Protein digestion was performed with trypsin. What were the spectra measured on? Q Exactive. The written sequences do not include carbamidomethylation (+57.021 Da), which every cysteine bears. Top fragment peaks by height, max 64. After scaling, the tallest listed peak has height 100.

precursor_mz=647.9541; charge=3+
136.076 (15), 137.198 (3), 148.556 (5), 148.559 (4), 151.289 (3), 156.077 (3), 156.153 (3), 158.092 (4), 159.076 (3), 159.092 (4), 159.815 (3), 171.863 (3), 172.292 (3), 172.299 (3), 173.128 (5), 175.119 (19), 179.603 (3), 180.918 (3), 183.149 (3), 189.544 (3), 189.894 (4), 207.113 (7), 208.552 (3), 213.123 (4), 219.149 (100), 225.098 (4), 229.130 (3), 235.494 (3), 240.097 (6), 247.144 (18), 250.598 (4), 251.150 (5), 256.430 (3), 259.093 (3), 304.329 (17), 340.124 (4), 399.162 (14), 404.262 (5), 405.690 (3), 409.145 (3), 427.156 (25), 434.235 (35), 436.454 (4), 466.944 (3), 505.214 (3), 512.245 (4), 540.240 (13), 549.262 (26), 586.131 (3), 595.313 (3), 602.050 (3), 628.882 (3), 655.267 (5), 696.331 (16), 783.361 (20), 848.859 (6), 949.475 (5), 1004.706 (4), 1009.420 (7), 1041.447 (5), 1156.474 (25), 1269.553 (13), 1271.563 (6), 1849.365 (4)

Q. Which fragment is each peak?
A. 175.119: y_1, 434.235: y_4, 549.262: y_5, 696.331: y_6, 783.361: y_7, 1041.447: y_9, 1156.474: y_10, 1269.553: y_11, 247.144: b_2, 848.859: b_15^2, 158.092: y_1-NH3, 229.130: b_2-H2O, 219.149: a_2, 251.150: internal-HL, 259.093: internal-EE, 340.124: internal-SDH, 427.156: internal-SSDH

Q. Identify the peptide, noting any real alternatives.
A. FVSSDHLDEESFN[+0.9840]STAR - 0.99

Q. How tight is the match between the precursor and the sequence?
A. Theoretical m/z 647.9535; mass error +0.9 ppm.